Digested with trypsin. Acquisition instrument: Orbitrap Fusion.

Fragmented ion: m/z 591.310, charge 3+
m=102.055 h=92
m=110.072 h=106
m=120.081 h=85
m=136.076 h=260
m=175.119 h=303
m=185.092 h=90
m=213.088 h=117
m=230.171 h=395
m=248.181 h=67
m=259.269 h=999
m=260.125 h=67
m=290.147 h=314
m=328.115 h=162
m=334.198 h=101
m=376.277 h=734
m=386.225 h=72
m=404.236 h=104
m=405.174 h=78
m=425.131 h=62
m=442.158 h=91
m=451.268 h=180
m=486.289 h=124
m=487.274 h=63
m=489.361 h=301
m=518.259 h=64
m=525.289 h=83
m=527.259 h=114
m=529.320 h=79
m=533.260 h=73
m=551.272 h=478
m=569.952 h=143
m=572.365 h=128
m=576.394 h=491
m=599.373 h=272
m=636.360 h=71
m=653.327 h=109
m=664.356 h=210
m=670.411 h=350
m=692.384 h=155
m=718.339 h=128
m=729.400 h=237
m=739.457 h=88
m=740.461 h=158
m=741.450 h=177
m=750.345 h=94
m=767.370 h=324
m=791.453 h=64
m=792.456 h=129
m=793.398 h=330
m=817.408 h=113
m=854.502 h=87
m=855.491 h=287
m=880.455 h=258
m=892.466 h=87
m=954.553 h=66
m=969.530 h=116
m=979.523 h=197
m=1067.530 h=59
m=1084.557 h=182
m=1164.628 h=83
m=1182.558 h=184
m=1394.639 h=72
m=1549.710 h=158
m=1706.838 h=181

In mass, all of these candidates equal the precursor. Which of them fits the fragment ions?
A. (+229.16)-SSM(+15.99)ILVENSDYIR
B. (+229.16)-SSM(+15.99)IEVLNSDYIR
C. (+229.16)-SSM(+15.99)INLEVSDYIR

B
Matches (b and y ions) = 7 for A, 11 for B and 6 for C.

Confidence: 0.99
Peaks accounted for:
175.119: y1
451.268: y3
653.327: y5
767.370: y6
880.455: y7
979.523: y8
404.236: b2
551.272: b3
664.356: b4
793.398: b5
892.466: b6
750.345: y6-17
386.225: b2-18
487.274: b3-64
533.260: b3-18
729.400: b5-64
636.360: a4
102.055: immonium E
136.076: immonium Y
230.171: cleaved tag